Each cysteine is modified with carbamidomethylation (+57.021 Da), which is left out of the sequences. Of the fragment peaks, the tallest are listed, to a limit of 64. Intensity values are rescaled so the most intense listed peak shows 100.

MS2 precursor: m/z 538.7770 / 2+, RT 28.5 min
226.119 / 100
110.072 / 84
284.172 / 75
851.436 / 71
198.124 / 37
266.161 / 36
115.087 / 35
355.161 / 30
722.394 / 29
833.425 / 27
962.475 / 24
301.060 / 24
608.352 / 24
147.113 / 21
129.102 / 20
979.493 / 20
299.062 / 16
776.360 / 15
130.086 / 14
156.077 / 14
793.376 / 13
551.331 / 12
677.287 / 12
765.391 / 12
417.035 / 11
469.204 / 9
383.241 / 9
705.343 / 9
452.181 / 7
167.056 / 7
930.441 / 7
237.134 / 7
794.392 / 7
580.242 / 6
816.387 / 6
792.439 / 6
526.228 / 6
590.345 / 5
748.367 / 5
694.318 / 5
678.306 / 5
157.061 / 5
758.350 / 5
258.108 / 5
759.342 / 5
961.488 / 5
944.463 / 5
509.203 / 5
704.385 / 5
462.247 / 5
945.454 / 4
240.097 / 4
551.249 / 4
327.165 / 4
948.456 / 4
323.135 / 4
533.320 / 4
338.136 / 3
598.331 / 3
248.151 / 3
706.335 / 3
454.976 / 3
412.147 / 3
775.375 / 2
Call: PQENGPAVHK
How sure: 99%
Modified residues: none | Chemical formula: C46H73N15O15 | Error: -1.5 ppm | Share of listed intensity explained: 78% | Bonds covered: 8 of 9 | Organism: Homo sapiens | Measured neutral mass: 1075.539 Da | Order taken from the database: P6-A7
Assignments:
- y1, 147.11
- y2, 284.17
- y3, 383.24
- y5, 551.33
- y6, 608.35
- y7, 722.39
- y8, 851.44
- y9, 979.49
- b2, 226.12
- b3, 355.16
- b4, 469.20
- b5, 526.23
- b7, 694.32
- b8, 793.38
- b9, 930.44
- y1-H2O, 129.10
- y1-NH3, 130.09
- y2-H2O, 266.16
- y8-H2O, 833.43
- y9-H2O, 961.49
- y9-NH3, 962.48
- b3-NH3, 338.14
- b4-NH3, 452.18
- b5-NH3, 509.20
- b7-NH3, 677.29
- b8-H2O, 775.38
- b8-NH3, 776.36
- a2, 198.12
- a3, 327.17
- a8, 765.39
- int. VH, 237.13
- int. QE-H2O, 240.10
- int. QE, 258.11
- Imm-H, 110.07

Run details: This one is from Homo sapiens. Sample conditions: strain: HEK293T; material: cells; method: Q Exactive, data-dependent MS/MS. The fragmentation method was HCD.